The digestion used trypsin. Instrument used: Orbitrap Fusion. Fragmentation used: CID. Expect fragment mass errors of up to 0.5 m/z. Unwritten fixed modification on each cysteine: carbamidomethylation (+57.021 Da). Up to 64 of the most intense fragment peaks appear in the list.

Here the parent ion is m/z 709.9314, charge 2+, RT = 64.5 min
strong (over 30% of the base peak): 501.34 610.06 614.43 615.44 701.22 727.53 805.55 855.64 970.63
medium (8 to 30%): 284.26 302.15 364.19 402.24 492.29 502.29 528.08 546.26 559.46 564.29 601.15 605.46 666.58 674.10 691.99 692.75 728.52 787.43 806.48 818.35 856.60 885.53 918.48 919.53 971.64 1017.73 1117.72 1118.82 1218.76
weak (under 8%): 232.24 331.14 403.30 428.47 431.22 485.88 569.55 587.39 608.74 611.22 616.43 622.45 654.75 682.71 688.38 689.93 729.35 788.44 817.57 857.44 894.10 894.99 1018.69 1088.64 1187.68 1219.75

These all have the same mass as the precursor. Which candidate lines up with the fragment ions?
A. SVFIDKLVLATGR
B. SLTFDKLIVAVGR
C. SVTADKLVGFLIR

Option B, SLTFDKLIVAVGR. The b and y ion matches total 9 for A, 25 for B and 7 for C.

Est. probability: 99%
Identified fragments:
m/z 232.24: y2
m/z 284.26: b3-H2O
m/z 302.15: b3
m/z 331.14: y3
m/z 364.19: y7++
m/z 402.24: y4
m/z 403.30: y4 13C
m/z 428.47: y8++
m/z 431.22: b4-H2O
m/z 485.88: y9++
m/z 501.34: y5
m/z 502.29: y5 13C
m/z 546.26: b5-H2O
m/z 559.46: y10++
m/z 564.29: b5
m/z 610.06: y11++
m/z 614.43: y6
m/z 615.44: y6 13C
m/z 666.58: y12++
m/z 701.22: p-H2O++
m/z 727.53: y7
m/z 728.52: y7 13C
m/z 787.43: b7-H2O
m/z 805.55: b7
m/z 806.48: b7 13C
m/z 855.64: y8
m/z 856.60: y8 13C
m/z 918.48: b8
m/z 919.53: b8 13C
m/z 970.63: y9
m/z 971.64: y9 13C
m/z 1017.73: b9
m/z 1018.69: b9 13C
m/z 1088.64: b10
m/z 1117.72: y10
m/z 1118.82: y10 13C
m/z 1187.68: b11
m/z 1218.76: y11
m/z 1219.75: y11 13C